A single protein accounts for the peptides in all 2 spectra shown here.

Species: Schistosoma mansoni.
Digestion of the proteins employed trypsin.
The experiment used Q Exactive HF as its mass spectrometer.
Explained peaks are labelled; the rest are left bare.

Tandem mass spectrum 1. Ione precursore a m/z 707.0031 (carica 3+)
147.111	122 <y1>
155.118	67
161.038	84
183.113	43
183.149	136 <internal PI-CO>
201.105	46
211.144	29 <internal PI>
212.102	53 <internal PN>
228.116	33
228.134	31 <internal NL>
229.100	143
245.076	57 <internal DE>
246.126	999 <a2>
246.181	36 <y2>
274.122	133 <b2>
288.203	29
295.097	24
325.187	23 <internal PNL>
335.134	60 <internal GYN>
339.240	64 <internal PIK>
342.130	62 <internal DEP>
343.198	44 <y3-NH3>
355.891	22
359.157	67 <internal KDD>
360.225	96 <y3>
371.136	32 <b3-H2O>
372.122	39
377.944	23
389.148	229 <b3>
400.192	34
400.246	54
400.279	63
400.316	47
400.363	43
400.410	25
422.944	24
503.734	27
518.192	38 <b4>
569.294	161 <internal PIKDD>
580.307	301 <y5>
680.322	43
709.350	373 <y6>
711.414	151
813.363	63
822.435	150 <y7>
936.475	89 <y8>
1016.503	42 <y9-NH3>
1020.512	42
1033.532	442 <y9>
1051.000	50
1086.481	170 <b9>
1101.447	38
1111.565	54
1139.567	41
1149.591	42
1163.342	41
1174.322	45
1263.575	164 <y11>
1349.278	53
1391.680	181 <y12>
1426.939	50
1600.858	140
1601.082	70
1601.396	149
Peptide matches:
* C[Carbamidomethyl]LDEPIKDDPNLEGYNVK - very high, 99%

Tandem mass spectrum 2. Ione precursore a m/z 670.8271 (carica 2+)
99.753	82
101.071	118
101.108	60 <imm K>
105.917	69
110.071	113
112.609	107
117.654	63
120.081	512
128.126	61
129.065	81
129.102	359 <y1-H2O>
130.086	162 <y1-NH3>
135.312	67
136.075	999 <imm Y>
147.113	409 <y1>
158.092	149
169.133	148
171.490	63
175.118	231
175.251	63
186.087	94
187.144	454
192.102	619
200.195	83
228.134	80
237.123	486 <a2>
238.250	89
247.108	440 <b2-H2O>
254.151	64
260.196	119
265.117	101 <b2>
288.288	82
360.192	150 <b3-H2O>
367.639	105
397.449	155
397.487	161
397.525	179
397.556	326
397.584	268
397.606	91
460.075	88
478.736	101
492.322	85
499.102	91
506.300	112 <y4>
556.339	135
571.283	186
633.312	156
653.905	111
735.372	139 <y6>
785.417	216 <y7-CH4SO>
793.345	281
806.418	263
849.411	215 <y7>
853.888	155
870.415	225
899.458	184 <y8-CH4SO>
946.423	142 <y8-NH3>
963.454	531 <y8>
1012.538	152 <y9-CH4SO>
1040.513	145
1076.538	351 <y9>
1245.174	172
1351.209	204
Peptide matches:
* YTLNNDNM[Oxidation]LVK - very high, 99%

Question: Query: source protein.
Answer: Alpha-mannosidase (A0A3Q0KLW3).

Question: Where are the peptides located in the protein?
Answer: CLDEPIKDDPNLEGYNVK (272-289), YTLNNDNMLVK (824-834).

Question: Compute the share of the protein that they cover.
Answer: 29 of 1159 residues; coverage 3%.